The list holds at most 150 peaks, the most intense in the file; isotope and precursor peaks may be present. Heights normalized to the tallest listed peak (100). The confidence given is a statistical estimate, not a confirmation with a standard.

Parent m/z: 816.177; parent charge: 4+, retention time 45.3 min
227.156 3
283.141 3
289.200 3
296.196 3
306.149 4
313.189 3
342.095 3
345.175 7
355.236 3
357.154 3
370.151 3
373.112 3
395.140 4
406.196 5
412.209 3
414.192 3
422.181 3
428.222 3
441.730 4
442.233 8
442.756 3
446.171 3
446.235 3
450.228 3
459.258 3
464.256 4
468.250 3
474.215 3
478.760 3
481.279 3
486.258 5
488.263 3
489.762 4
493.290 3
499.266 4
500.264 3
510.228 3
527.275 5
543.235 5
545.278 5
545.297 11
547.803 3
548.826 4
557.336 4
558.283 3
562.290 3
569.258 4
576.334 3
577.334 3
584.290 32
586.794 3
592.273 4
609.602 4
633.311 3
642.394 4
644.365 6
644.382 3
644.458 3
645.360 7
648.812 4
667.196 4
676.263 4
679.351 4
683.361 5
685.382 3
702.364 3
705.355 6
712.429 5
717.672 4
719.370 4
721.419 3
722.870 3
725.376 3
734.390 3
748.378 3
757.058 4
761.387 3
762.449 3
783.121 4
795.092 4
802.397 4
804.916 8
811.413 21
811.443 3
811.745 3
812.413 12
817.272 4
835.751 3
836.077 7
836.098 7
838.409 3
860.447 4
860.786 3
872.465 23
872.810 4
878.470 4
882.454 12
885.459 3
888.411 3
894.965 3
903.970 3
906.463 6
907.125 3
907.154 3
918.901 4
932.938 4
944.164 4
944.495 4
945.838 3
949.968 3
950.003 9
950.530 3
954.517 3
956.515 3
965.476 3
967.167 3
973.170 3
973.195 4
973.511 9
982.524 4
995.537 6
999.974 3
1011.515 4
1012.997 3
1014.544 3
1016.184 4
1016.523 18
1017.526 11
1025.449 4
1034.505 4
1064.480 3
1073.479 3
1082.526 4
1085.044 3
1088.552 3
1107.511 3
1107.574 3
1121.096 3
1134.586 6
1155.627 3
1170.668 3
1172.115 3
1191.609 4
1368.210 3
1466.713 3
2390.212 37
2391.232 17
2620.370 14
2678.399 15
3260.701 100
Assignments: 313.19 int(LAQ); 345.18 b3; 414.19 b4-18; 428.22 b8-17^2+; 441.73 y9^2+; 489.76 y10-17^2+; 527.28 y5; 545.30 b5; 547.80 y11^2+; 584.29 y6; 644.37 b6; 679.35 y19^3+; 683.36 y7; 811.41 y8; 812.41 y8 13C; 835.75 y24^3+; 860.45 b24^3+; 860.79 b24^3+ 13C; 872.47 b8; 882.45 y9; 906.46 y26^3+; 944.16 y27^3+; 944.50 y27^3+ 13C; 950.00 y18^2+; 973.17 y28^3+; 973.51 y28^3+ 13C; 995.54 y10; 1016.18 y29^3+; 1155.63 b11; 1368.21 b26^2+; 2390.21 y23; 2391.23 y23 13C; 2678.40 b25
Putative IDs:
- SKESLVLDPSVAHDFKEGDLVLAQVGTHGGR 0.99
Modified residues: none
Chemical formula: C142H229N41O47
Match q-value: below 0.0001
Source protein: Ribonuclease R (rnr, A0A0H3CAS2)
Position in protein: 178-208
Organism: Caulobacter vibrioides
Measured neutral mass: 3260.679 Da
Stretches of unproven order: S1-K2, P9-V11, D14-L20, T27-R31

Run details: The sample was prepared from Caulobacter vibrioides NA1000. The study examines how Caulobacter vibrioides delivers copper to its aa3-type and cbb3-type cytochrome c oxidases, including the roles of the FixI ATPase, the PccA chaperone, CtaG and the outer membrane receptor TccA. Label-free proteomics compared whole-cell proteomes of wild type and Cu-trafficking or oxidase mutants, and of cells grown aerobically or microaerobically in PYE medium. Sample details: strain: NA1000; material: whole cells. Proteolysis: trypsin. The data come from timsTOF Pro.